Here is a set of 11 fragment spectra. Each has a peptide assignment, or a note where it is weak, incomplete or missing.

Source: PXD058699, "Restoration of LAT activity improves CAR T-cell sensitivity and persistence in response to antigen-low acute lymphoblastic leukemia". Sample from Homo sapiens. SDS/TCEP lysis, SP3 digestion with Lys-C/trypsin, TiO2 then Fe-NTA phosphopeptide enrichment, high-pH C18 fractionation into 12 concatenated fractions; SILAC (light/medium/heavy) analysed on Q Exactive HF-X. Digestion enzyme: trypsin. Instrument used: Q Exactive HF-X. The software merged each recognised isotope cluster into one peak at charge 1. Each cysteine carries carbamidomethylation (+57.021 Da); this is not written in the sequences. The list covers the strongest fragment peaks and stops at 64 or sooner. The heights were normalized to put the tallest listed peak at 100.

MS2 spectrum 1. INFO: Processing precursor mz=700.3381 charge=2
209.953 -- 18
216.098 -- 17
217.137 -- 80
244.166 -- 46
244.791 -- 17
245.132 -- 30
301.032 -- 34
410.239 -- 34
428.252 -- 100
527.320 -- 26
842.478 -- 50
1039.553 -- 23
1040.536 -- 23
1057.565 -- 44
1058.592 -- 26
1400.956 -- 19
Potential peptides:
1) IMNTFS[Phospho]VVPSPK	85%
Precursor error: -0.1 ppm | Bonds covered: 4 of 11
Peaks accounted for:
209.953 -- 18 ?
216.098 -- 17 internal NT
217.137 -- 80 a2
244.166 -- 46 y2
244.791 -- 17 ?
245.132 -- 30 b2
301.032 -- 34 ?
410.239 -- 34 y4-H2O
428.252 -- 100 y4
527.320 -- 26 y5
842.478 -- 50 y8-H3PO4
1039.553 -- 23 ?
1040.536 -- 23 ?
1057.565 -- 44 y10-H3PO4
1058.592 -- 26 ?
1400.956 -- 19 ?

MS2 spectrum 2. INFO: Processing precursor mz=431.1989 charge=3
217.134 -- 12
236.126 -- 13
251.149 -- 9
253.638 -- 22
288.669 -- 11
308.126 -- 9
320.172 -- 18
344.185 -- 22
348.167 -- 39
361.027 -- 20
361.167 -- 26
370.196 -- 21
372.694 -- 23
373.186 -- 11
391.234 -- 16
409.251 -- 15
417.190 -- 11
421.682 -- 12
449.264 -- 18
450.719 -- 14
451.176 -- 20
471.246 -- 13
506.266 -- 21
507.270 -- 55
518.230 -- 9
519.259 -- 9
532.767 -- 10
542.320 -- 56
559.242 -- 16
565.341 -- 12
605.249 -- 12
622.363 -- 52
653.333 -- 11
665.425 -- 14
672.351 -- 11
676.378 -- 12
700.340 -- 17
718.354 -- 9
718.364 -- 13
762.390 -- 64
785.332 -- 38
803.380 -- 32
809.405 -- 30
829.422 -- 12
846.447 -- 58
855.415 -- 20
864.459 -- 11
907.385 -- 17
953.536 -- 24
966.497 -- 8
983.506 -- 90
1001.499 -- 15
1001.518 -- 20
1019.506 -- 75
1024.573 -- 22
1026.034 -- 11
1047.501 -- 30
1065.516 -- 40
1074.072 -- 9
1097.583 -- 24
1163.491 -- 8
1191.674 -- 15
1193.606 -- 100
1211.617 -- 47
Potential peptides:
1) [Gln->pyro-Glu]-QVHST[Phospho]ERPFK	55%
2) [Gln->pyro-Glu]-QVHS[Phospho]TERPFK	45%
Peaks accounted for (top candidate):
217.134 -- 12 ?
236.126 -- 13 ?
251.149 -- 9 ?
253.638 -- 22 ?
288.669 -- 11 ?
308.126 -- 9 ?
320.172 -- 18 a3
344.185 -- 22 ?
348.167 -- 39 b3
361.027 -- 20 ?
361.167 -- 26 y8^3+
370.196 -- 21 ?
372.694 -- 23 ?
373.186 -- 11 ?
391.234 -- 16 y3
409.251 -- 15 ?
417.190 -- 11 b4-H2O
421.682 -- 12 ?
449.264 -- 18 ?
450.719 -- 14 b8-H3PO4^2+
451.176 -- 20 b7^2+
471.246 -- 13 ?
506.266 -- 21 ?
507.270 -- 55 ?
518.230 -- 9 b5-H3PO4
519.259 -- 9 ?
532.767 -- 10 ?
542.320 -- 56 ?
559.242 -- 16 ?
565.341 -- 12 ?
605.249 -- 12 ?
622.363 -- 52 ?
653.333 -- 11 ?
665.425 -- 14 ?
672.351 -- 11 ?
676.378 -- 12 y5
700.340 -- 17 ?
718.354 -- 9 ?
718.364 -- 13 ?
762.390 -- 64 ?
785.332 -- 38 ?
803.380 -- 32 b7-H3PO4
809.405 -- 30 ?
829.422 -- 12 ?
846.447 -- 58 y7-H3PO4
855.415 -- 20 ?
864.459 -- 11 ?
907.385 -- 17 ?
953.536 -- 24 ?
966.497 -- 8 ?
983.506 -- 90 y8-H3PO4
1001.499 -- 15 ?
1001.518 -- 20 ?
1019.506 -- 75 ?
1024.573 -- 22 ?
1026.034 -- 11 ?
1047.501 -- 30 b9-H3PO4
1065.516 -- 40 ?
1074.072 -- 9 ?
1097.583 -- 24 ?
1163.491 -- 8 ?
1191.674 -- 15 ?
1193.606 -- 100 ?
1211.617 -- 47 ?

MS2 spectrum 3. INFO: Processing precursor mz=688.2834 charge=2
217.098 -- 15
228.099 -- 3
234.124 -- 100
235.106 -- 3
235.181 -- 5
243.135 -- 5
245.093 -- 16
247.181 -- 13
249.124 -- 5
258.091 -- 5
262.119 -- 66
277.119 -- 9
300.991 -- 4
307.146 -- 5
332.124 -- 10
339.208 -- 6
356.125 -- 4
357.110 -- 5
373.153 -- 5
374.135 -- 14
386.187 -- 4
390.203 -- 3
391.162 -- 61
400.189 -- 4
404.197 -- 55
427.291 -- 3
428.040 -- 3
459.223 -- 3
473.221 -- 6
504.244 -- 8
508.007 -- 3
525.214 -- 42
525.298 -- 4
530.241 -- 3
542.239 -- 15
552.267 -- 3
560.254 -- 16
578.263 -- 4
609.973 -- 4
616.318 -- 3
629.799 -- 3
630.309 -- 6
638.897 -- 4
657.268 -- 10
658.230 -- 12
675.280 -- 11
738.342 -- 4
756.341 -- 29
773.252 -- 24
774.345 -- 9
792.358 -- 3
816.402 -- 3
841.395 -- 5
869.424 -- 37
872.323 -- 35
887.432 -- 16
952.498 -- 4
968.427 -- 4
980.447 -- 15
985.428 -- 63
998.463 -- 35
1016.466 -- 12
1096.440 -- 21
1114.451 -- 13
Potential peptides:
1) NFELVDSS[Phospho]PCK	85%
2) NFELVDS[Phospho]SPCK	10%
Precursor error: -0.3 ppm | Bonds covered: 7 of 10
Peaks accounted for (top candidate):
217.098 -- 15 ?
228.099 -- 3 ?
234.124 -- 100 a2
235.106 -- 3 ?
235.181 -- 5 ?
243.135 -- 5 internal EL
245.093 -- 16 b2-NH3
247.181 -- 13 ?
249.124 -- 5 internal FE-CO
258.091 -- 5 internal PC
262.119 -- 66 b2
277.119 -- 9 internal FE
300.991 -- 4 ?
307.146 -- 5 y2
332.124 -- 10 ?
339.208 -- 6 ?
356.125 -- 4 ?
357.110 -- 5 ?
373.153 -- 5 b3-H2O
374.135 -- 14 b3-NH3
386.187 -- 4 y3-H2O
390.203 -- 3 internal FEL
391.162 -- 61 b3
400.189 -- 4 ?
404.197 -- 55 y3
427.291 -- 3 ?
428.040 -- 3 ?
459.223 -- 3 ?
473.221 -- 6 y4-H3PO4
504.244 -- 8 b4
508.007 -- 3 ?
525.214 -- 42 ?
525.298 -- 4 ?
530.241 -- 3 ?
542.239 -- 15 ?
552.267 -- 3 ?
560.254 -- 16 y5-H3PO4
578.263 -- 4 ?
609.973 -- 4 ?
616.318 -- 3 ?
629.799 -- 3 ?
630.309 -- 6 ?
638.897 -- 4 ?
657.268 -- 10 ?
658.230 -- 12 y5
675.280 -- 11 y6-H3PO4
738.342 -- 4 ?
756.341 -- 29 ?
773.252 -- 24 y6
774.345 -- 9 y7-H3PO4
792.358 -- 3 ?
816.402 -- 3 ?
841.395 -- 5 ?
869.424 -- 37 ?
872.323 -- 35 y7
887.432 -- 16 y8-H3PO4
952.498 -- 4 ?
968.427 -- 4 ?
980.447 -- 15 ?
985.428 -- 63 ?
998.463 -- 35 ?
1016.466 -- 12 y9-H3PO4
1096.440 -- 21 y9-H2O
1114.451 -- 13 y9

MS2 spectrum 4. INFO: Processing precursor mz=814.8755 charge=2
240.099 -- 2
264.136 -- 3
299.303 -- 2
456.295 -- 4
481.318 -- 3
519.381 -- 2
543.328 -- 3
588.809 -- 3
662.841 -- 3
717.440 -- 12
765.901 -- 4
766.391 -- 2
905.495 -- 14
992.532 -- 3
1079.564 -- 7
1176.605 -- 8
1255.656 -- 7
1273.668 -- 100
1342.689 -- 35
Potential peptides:
1) TSS[Phospho]PPSSPQHSPALR	90%
Precursor error: +0.6 ppm | Bonds covered: 7 of 14
Peaks accounted for:
240.099 -- 2 ?
264.136 -- 3 ?
299.303 -- 2 ?
456.295 -- 4 y4
481.318 -- 3 ?
519.381 -- 2 ?
543.328 -- 3 y5
588.809 -- 3 y11^2+
662.841 -- 3 ?
717.440 -- 12 ?
765.901 -- 4 ?
766.391 -- 2 ?
905.495 -- 14 y8
992.532 -- 3 y9
1079.564 -- 7 y10
1176.605 -- 8 y11
1255.656 -- 7 y12-H2O
1273.668 -- 100 y12
1342.689 -- 35 y13-H3PO4

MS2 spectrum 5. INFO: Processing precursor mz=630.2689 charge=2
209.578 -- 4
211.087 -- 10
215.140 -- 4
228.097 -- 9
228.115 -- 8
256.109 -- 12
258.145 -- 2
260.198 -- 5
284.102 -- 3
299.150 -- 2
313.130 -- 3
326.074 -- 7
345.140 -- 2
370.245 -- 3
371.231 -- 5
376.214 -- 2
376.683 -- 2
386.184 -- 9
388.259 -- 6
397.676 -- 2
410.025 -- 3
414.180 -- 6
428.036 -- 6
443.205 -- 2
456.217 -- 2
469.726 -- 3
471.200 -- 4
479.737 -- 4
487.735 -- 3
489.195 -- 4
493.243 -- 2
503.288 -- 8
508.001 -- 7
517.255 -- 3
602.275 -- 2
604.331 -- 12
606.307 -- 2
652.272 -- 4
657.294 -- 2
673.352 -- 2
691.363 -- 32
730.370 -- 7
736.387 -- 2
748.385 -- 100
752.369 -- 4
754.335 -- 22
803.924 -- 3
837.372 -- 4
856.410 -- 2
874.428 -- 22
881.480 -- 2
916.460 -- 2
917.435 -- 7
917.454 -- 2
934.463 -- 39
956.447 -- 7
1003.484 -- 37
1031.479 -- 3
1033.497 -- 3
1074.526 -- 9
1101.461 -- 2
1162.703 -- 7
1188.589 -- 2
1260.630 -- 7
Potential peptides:
1) SAS[Phospho]WGSTDQLK	95%
Precursor error: +0.1 ppm | Bonds covered: 8 of 10 | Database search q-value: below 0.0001
Peaks accounted for:
209.578 -- 4 ?
211.087 -- 10 ?
215.140 -- 4 ?
228.097 -- 9 b3-H3PO4
228.115 -- 8 ?
256.109 -- 12 ?
258.145 -- 2 ?
260.198 -- 5 y2
284.102 -- 3 ?
299.150 -- 2 ?
313.130 -- 3 ?
326.074 -- 7 b3
345.140 -- 2 internal TDQ
370.245 -- 3 y3-H2O
371.231 -- 5 y3-NH3
376.214 -- 2 ?
376.683 -- 2 ?
386.184 -- 9 ?
388.259 -- 6 y3
397.676 -- 2 ?
410.025 -- 3 ?
414.180 -- 6 b4-H3PO4
428.036 -- 6 ?
443.205 -- 2 ?
456.217 -- 2 ?
469.726 -- 3 ?
471.200 -- 4 b5-H3PO4
479.737 -- 4 ?
487.735 -- 3 ?
489.195 -- 4 ?
493.243 -- 2 ?
503.288 -- 8 y4
508.001 -- 7 ?
517.255 -- 3 ?
602.275 -- 2 ?
604.331 -- 12 y5
606.307 -- 2 ?
652.272 -- 4 ?
657.294 -- 2 ?
673.352 -- 2 y6-H2O
691.363 -- 32 y6
730.370 -- 7 y7-H2O
736.387 -- 2 ?
748.385 -- 100 y7
752.369 -- 4 ?
754.335 -- 22 ?
803.924 -- 3 ?
837.372 -- 4 ?
856.410 -- 2 ?
874.428 -- 22 ?
881.480 -- 2 ?
916.460 -- 2 y8-H2O
917.435 -- 7 y8-NH3
917.454 -- 2 ?
934.463 -- 39 y8
956.447 -- 7 ?
1003.484 -- 37 y9-H3PO4
1031.479 -- 3 ?
1033.497 -- 3 ?
1074.526 -- 9 y10-H3PO4
1101.461 -- 2 y9
1162.703 -- 7 ?
1188.589 -- 2 ?
1260.630 -- 7 ?

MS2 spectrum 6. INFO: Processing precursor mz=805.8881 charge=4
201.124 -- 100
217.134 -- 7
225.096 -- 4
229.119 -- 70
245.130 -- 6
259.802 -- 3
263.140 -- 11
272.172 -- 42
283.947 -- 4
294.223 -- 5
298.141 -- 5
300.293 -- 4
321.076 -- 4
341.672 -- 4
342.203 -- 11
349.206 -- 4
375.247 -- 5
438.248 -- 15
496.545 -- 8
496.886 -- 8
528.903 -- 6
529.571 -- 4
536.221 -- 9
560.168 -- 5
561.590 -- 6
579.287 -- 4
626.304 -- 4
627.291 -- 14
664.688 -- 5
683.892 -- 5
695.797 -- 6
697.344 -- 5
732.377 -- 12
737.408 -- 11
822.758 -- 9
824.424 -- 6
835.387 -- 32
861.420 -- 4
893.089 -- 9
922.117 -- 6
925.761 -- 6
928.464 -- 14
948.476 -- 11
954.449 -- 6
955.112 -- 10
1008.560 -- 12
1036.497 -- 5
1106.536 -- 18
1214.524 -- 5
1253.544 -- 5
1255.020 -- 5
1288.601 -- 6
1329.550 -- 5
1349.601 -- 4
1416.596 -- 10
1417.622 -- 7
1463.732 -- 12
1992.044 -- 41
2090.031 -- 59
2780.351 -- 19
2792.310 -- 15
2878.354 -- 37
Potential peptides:
1) DLLSDNGSESLPHSAAYPFLGTLGNKPS[Phospho]PR	90%
Precursor error: -0.1 ppm | Bonds covered: 12 of 29 | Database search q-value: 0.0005
Peaks accounted for:
201.124 -- 100 a2
217.134 -- 7 internal PF-CO
225.096 -- 4 internal HS
229.119 -- 70 b2
245.130 -- 6 internal PF
259.802 -- 3 ?
263.140 -- 11 ?
272.172 -- 42 y2
283.947 -- 4 ?
294.223 -- 5 ?
298.141 -- 5 ?
300.293 -- 4 ?
321.076 -- 4 ?
341.672 -- 4 ?
342.203 -- 11 b3
349.206 -- 4 ?
375.247 -- 5 ?
438.248 -- 15 y4-H3PO4
496.545 -- 8 ?
496.886 -- 8 ?
528.903 -- 6 ?
529.571 -- 4 ?
536.221 -- 9 y4
560.168 -- 5 ?
561.590 -- 6 ?
579.287 -- 4 ?
626.304 -- 4 ?
627.291 -- 14 internal PHSAAY
664.688 -- 5 ?
683.892 -- 5 ?
695.797 -- 6 ?
697.344 -- 5 y19^3+
732.377 -- 12 y13^2+
737.408 -- 11 y7-H3PO4
822.758 -- 9 ?
824.424 -- 6 ?
835.387 -- 32 y7
861.420 -- 4 ?
893.089 -- 9 y25^3+
922.117 -- 6 ?
925.761 -- 6 ?
928.464 -- 14 y17^2+
948.476 -- 11 y8
954.449 -- 6 ?
955.112 -- 10 ?
1008.560 -- 12 y10-H3PO4
1036.497 -- 5 y19-H2O^2+
1106.536 -- 18 y10
1214.524 -- 5 ?
1253.544 -- 5 ?
1255.020 -- 5 ?
1288.601 -- 6 ?
1329.550 -- 5 ?
1349.601 -- 4 ?
1416.596 -- 10 ?
1417.622 -- 7 ?
1463.732 -- 12 y13
1992.044 -- 41 y19-H3PO4
2090.031 -- 59 y19
2780.351 -- 19 ?
2792.310 -- 15 y26
2878.354 -- 37 ?

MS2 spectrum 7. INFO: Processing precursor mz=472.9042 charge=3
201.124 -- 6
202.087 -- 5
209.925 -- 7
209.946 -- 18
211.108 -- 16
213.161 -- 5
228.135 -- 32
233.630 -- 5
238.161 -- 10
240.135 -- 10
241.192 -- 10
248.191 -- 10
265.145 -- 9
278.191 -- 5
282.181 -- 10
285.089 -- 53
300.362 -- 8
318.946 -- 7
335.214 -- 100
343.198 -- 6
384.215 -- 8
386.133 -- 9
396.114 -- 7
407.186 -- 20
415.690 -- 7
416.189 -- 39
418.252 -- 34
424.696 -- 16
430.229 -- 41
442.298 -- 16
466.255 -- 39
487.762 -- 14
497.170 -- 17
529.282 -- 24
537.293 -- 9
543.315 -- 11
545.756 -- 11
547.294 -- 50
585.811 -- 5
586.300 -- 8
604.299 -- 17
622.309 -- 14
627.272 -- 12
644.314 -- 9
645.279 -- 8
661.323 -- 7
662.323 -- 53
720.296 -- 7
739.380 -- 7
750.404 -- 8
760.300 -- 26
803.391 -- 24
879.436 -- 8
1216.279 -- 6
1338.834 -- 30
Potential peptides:
1) LNVLEKSS[Phospho]PGHR	80%
2) LNVLEKS[Phospho]SPGHR	15%
Peaks accounted for (top candidate):
201.124 -- 6 ?
202.087 -- 5 ?
209.925 -- 7 ?
209.946 -- 18 ?
211.108 -- 16 b2-NH3
213.161 -- 5 ?
228.135 -- 32 b2
233.630 -- 5 y4^2+
238.161 -- 10 ?
240.135 -- 10 ?
241.192 -- 10 ?
248.191 -- 10 ?
265.145 -- 9 ?
278.191 -- 5 ?
282.181 -- 10 ?
285.089 -- 53 ?
300.362 -- 8 ?
318.946 -- 7 ?
335.214 -- 100 ?
343.198 -- 6 ?
384.215 -- 8 b7-NH3^2+
386.133 -- 9 ?
396.114 -- 7 ?
407.186 -- 20 ?
415.690 -- 7 y7-H2O^2+
416.189 -- 39 y7-NH3^2+
418.252 -- 34 ?
424.696 -- 16 y7^2+
430.229 -- 41 ?
442.298 -- 16 ?
466.255 -- 39 y4
487.762 -- 14 ?
497.170 -- 17 ?
529.282 -- 24 ?
537.293 -- 9 ?
543.315 -- 11 ?
545.756 -- 11 y9^2+
547.294 -- 50 ?
585.811 -- 5 ?
586.300 -- 8 y10-H2O^2+
604.299 -- 17 ?
622.309 -- 14 y6-H3PO4
627.272 -- 12 ?
644.314 -- 9 ?
645.279 -- 8 ?
661.323 -- 7 ?
662.323 -- 53 ?
720.296 -- 7 y6
739.380 -- 7 ?
750.404 -- 8 y7-H3PO4
760.300 -- 26 ?
803.391 -- 24 ?
879.436 -- 8 y8-H3PO4
1216.279 -- 6 ?
1338.834 -- 30 ?

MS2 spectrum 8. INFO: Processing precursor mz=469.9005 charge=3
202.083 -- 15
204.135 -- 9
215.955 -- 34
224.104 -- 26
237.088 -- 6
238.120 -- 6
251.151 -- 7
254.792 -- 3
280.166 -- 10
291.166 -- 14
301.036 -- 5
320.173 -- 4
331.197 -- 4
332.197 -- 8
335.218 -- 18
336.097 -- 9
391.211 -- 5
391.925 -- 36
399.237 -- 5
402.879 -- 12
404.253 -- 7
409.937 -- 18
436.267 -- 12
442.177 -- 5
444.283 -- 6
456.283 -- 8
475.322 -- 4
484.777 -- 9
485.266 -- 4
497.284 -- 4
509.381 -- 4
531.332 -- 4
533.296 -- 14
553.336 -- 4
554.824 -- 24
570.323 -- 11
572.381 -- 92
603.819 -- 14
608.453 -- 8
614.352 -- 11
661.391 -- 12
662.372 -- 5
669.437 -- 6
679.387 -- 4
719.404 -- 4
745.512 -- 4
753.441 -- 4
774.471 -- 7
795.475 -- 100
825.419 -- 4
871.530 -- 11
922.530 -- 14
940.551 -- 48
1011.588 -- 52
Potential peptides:
1) NSPAS[Phospho]PLKELSGK	99%
Precursor error: -0.7 ppm | Bonds covered: 8 of 12 | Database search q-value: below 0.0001
Peaks accounted for:
202.083 -- 15 b2
204.135 -- 9 y2
215.955 -- 34 ?
224.104 -- 26 ?
237.088 -- 6 ?
238.120 -- 6 ?
251.151 -- 7 ?
254.792 -- 3 ?
280.166 -- 10 ?
291.166 -- 14 y3
301.036 -- 5 ?
320.173 -- 4 ?
331.197 -- 4 y6^2+
332.197 -- 8 ?
335.218 -- 18 ?
336.097 -- 9 internal PAS[Phospho]
391.211 -- 5 ?
391.925 -- 36 ?
399.237 -- 5 ?
402.879 -- 12 y11^3+
404.253 -- 7 y4
409.937 -- 18 ?
436.267 -- 12 y8^2+
442.177 -- 5 ?
444.283 -- 6 ?
456.283 -- 8 ?
475.322 -- 4 ?
484.777 -- 9 ?
485.266 -- 4 ?
497.284 -- 4 ?
509.381 -- 4 ?
531.332 -- 4 ?
533.296 -- 14 y5
553.336 -- 4 ?
554.824 -- 24 y11-H3PO4^2+
570.323 -- 11 ?
572.381 -- 92 ?
603.819 -- 14 y11^2+
608.453 -- 8 ?
614.352 -- 11 ?
661.391 -- 12 y6
662.372 -- 5 ?
669.437 -- 6 ?
679.387 -- 4 ?
719.404 -- 4 ?
745.512 -- 4 ?
753.441 -- 4 ?
774.471 -- 7 y7
795.475 -- 100 ?
825.419 -- 4 ?
871.530 -- 11 y8
922.530 -- 14 ?
940.551 -- 48 y9-H3PO4
1011.588 -- 52 y10-H3PO4

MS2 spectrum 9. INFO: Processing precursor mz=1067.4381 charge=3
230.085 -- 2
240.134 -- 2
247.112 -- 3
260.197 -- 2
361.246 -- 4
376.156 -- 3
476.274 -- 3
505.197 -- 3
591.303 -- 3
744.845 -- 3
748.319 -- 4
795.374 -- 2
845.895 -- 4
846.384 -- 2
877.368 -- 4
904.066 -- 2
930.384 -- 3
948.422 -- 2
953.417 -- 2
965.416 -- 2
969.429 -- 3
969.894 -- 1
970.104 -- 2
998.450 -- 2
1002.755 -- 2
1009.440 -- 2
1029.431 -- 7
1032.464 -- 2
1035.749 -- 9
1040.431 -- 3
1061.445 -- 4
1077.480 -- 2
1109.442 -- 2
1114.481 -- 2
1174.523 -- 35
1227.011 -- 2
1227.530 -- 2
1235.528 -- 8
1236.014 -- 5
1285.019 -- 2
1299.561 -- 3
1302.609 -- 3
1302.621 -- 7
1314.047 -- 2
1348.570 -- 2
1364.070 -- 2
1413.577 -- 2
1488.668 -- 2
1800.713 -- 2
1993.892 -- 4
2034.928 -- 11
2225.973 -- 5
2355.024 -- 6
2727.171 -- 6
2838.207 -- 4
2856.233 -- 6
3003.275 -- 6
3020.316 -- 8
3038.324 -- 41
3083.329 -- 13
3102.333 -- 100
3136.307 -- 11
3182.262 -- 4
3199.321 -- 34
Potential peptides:
1) VM[Oxidation]EEKDEYS[Phospho]SSETTGEKPEQNDDDTIK	80%
2) VM[Oxidation]EEKDEYSS[Phospho]SETTGEKPEQNDDDTIK	10%
3) VM[Oxidation]EEKDEYSSS[Phospho]ETTGEKPEQNDDDTIK	10%
Peaks accounted for (top candidate):
230.085 -- 2 ?
240.134 -- 2 ?
247.112 -- 3 b2
260.197 -- 2 y2
361.246 -- 4 y3
376.156 -- 3 b3
476.274 -- 3 y4
505.197 -- 3 b4
591.303 -- 3 y5
744.845 -- 3 y13^2+
748.319 -- 4 b6
795.374 -- 2 y14^2+
845.895 -- 4 y15^2+
846.384 -- 2 ?
877.368 -- 4 b7
904.066 -- 2 ?
930.384 -- 3 ?
948.422 -- 2 y8
953.417 -- 2 ?
965.416 -- 2 ?
969.429 -- 3 ?
969.894 -- 1 ?
970.104 -- 2 ?
998.450 -- 2 ?
1002.755 -- 2 ?
1009.440 -- 2 ?
1029.431 -- 7 ?
1032.464 -- 2 ?
1035.749 -- 9 ?
1040.431 -- 3 b8
1061.445 -- 4 prec-H2O^3+
1077.480 -- 2 y9
1109.442 -- 2 b9-H3PO4
1114.481 -- 2 ?
1174.523 -- 35 y10
1227.011 -- 2 y21^2+
1227.530 -- 2 ?
1235.528 -- 8 y22-H3PO4^2+
1236.014 -- 5 ?
1285.019 -- 2 ?
1299.561 -- 3 y23-H3PO4^2+
1302.609 -- 3 ?
1302.621 -- 7 y11
1314.047 -- 2 b23-H3PO4^2+
1348.570 -- 2 y23^2+
1364.070 -- 2 ?
1413.577 -- 2 ?
1488.668 -- 2 y13
1800.713 -- 2 b16-H3PO4
1993.892 -- 4 y18
2034.928 -- 11 ?
2225.973 -- 5 y20-H3PO4
2355.024 -- 6 y21-H3PO4
2727.171 -- 6 y24-H3PO4
2838.207 -- 4 ?
2856.233 -- 6 y25-H3PO4
3003.275 -- 6 y26-H3PO4
3020.316 -- 8 ?
3038.324 -- 41 ?
3083.329 -- 13 ?
3102.333 -- 100 ?
3136.307 -- 11 ?
3182.262 -- 4 ?
3199.321 -- 34 ?

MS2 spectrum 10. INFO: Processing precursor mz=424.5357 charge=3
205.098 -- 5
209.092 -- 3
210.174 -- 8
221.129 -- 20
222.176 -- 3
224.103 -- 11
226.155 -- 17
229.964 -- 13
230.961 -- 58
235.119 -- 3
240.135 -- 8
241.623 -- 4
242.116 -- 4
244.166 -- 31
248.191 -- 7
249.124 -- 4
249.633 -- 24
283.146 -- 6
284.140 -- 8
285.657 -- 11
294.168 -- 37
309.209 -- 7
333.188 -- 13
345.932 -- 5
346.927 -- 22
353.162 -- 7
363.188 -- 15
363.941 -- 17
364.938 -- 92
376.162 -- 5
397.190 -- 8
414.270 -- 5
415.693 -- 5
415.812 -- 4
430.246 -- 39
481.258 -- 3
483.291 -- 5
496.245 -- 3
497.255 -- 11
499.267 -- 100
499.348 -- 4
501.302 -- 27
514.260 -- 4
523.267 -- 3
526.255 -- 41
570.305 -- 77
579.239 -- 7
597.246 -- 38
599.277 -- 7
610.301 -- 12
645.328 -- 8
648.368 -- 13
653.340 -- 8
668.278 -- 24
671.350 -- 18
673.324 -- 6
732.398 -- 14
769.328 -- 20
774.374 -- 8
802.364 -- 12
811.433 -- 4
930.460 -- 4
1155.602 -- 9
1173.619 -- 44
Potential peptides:
1) RHS[Phospho]YFEKPK	99%
Precursor error: -0.6 ppm | Bonds covered: 5 of 8 | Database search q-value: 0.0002
Peaks accounted for:
205.098 -- 5 ?
209.092 -- 3 ?
210.174 -- 8 ?
221.129 -- 20 ?
222.176 -- 3 ?
224.103 -- 11 ?
226.155 -- 17 y2-H2O
229.964 -- 13 ?
230.961 -- 58 ?
235.119 -- 3 ?
240.135 -- 8 ?
241.623 -- 4 ?
242.116 -- 4 ?
244.166 -- 31 y2
248.191 -- 7 ?
249.124 -- 4 ?
249.633 -- 24 ?
283.146 -- 6 ?
284.140 -- 8 ?
285.657 -- 11 ?
294.168 -- 37 b2
309.209 -- 7 ?
333.188 -- 13 ?
345.932 -- 5 ?
346.927 -- 22 ?
353.162 -- 7 ?
363.188 -- 15 b3-H3PO4
363.941 -- 17 ?
364.938 -- 92 ?
376.162 -- 5 ?
397.190 -- 8 ?
414.270 -- 5 ?
415.693 -- 5 ?
415.812 -- 4 ?
430.246 -- 39 ?
481.258 -- 3 ?
483.291 -- 5 y4-H2O
496.245 -- 3 ?
497.255 -- 11 ?
499.267 -- 100 ?
499.348 -- 4 ?
501.302 -- 27 y4
514.260 -- 4 b8-H3PO4^2+
523.267 -- 3 ?
526.255 -- 41 b4-H3PO4
570.305 -- 77 ?
579.239 -- 7 ?
597.246 -- 38 ?
599.277 -- 7 ?
610.301 -- 12 ?
645.328 -- 8 ?
648.368 -- 13 y5
653.340 -- 8 ?
668.278 -- 24 ?
671.350 -- 18 ?
673.324 -- 6 b5-H3PO4
732.398 -- 14 ?
769.328 -- 20 ?
774.374 -- 8 ?
802.364 -- 12 b6-H3PO4
811.433 -- 4 y6
930.460 -- 4 b7-H3PO4
1155.602 -- 9 ?
1173.619 -- 44 ?

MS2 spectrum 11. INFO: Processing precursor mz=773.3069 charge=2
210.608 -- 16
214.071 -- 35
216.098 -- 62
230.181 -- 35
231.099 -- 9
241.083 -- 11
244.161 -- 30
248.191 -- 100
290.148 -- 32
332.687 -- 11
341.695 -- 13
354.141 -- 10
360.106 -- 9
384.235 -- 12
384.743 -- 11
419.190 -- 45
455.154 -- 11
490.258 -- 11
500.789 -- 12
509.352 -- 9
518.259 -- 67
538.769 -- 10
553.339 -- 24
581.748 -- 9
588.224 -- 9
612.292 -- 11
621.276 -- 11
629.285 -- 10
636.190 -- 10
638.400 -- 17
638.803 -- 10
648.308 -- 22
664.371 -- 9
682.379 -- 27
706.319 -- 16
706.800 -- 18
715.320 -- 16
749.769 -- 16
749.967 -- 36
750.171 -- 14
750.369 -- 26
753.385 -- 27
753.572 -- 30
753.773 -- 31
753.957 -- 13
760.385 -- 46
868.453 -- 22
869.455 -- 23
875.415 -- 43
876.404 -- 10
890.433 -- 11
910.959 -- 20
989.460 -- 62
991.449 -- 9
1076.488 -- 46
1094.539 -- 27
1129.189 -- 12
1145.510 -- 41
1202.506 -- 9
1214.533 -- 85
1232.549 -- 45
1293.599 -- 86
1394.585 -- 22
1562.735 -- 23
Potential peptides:
1) TNSS[Phospho]SNDLEVEDR	80%
2) TNS[Phospho]SSNDLEVEDR	15%
Peaks accounted for (top candidate):
210.608 -- 16 ?
214.071 -- 35 ?
216.098 -- 62 b2
230.181 -- 35 ?
231.099 -- 9 ?
241.083 -- 11 ?
244.161 -- 30 ?
248.191 -- 100 ?
290.148 -- 32 y2
332.687 -- 11 ?
341.695 -- 13 ?
354.141 -- 10 ?
360.106 -- 9 ?
384.235 -- 12 ?
384.743 -- 11 ?
419.190 -- 45 y3
455.154 -- 11 ?
490.258 -- 11 ?
500.789 -- 12 ?
509.352 -- 9 ?
518.259 -- 67 y4
538.769 -- 10 ?
553.339 -- 24 ?
581.748 -- 9 ?
588.224 -- 9 ?
612.292 -- 11 ?
621.276 -- 11 ?
629.285 -- 10 y5-H2O
636.190 -- 10 ?
638.400 -- 17 ?
638.803 -- 10 ?
648.308 -- 22 ?
664.371 -- 9 ?
682.379 -- 27 ?
706.319 -- 16 ?
706.800 -- 18 ?
715.320 -- 16 ?
749.769 -- 16 ?
749.967 -- 36 ?
750.171 -- 14 ?
750.369 -- 26 ?
753.385 -- 27 ?
753.572 -- 30 ?
753.773 -- 31 ?
753.957 -- 13 ?
760.385 -- 46 y6
868.453 -- 22 ?
869.455 -- 23 ?
875.415 -- 43 y7
876.404 -- 10 ?
890.433 -- 11 ?
910.959 -- 20 ?
989.460 -- 62 y8
991.449 -- 9 ?
1076.488 -- 46 y9
1094.539 -- 27 ?
1129.189 -- 12 ?
1145.510 -- 41 y10-H3PO4
1202.506 -- 9 ?
1214.533 -- 85 ?
1232.549 -- 45 y11-H3PO4
1293.599 -- 86 ?
1394.585 -- 22 ?
1562.735 -- 23 ?